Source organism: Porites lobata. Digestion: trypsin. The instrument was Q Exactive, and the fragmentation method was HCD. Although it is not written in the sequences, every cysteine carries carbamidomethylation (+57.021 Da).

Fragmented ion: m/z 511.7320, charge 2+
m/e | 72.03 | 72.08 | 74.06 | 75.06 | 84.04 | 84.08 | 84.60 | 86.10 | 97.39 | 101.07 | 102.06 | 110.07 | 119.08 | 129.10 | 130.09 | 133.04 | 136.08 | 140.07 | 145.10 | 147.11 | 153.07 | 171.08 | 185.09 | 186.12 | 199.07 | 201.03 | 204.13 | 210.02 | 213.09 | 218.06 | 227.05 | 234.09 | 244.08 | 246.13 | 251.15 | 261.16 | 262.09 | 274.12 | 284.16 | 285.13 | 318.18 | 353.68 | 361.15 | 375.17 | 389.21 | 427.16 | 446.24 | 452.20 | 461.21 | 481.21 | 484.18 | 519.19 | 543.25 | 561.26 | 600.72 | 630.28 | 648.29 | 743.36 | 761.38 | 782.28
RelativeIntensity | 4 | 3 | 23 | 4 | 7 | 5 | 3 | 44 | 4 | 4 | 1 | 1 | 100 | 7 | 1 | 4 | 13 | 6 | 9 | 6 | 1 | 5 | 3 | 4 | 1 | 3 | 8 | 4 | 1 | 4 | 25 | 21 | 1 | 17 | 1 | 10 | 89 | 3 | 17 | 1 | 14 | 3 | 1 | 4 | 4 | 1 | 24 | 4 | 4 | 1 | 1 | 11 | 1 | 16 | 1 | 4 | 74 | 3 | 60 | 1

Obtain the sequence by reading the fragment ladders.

Since the precursor at m/z 511.7320 has charge 2+, its neutral mass is 1021.449 Da.

Start at 19.018 (water plus a proton) and follow the y series from the C-terminus:
y1 147.11: +128.09 = K
y2 204.13: +57.02 = G
y3 261.16: +57.03 = G
y4 318.18: +57.02 = G
y5 389.21: +71.03 = A
y6 446.24: +57.03 = G
y7 561.26: +115.02 = D
y8 648.29: +87.03 = S
y9 761.38: +113.09 = L/I
Subtract the last y ion from the whole peptide (MH+): 261.08 = possibly C(+57.02) + T, or M(+15.99) + N

b series (read from the N-terminus; start 1.007, a proton):
b2 262.09: +261.08 = possibly C(+57.02) + T, or M(+15.99) + N
b3 375.17: +113.08 = L/I

What the steps support is <261.08>LSDGAGGGK; they leave the rest open. Mass does not tell L from I, so L stands for either.

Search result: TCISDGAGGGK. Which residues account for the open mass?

TC[Carbamidomethyl] weighs 261.078, for the gap of 261.08.
Total: 1021.450 Da calculated, 1021.449 Da from the precursor.

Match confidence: 99%
What each peak is: 147.11 = y1 +K | 204.13 = y2 +G | 261.16 = y3 +G | 318.18 = y4 +G | 389.21 = y5 +A | 446.24 = y6 +G | 561.26 = y7 +D | 648.29 = y8 +S | 761.38 = y9 +I | 461.21 = y10^2+ +C | 262.09 = b2 +TC | 375.17 = b3 +I | 129.10 = y1-H2O | 130.09 = y1-NH3 | 186.12 = y2-H2O | 543.25 = y7-H2O | 630.28 = y8-H2O | 743.36 = y9-H2O | 452.20 = y10-H2O^2+ | 244.08 = b2-H2O | 74.06 = a1 | 234.09 = a2 | 246.13 = internal CI-CO | 274.12 = internal CI | 361.15 = internal CIS | 84.08 = K-NH3 immonium | 86.10 = L/I immonium | 133.04 = C(cam) immonium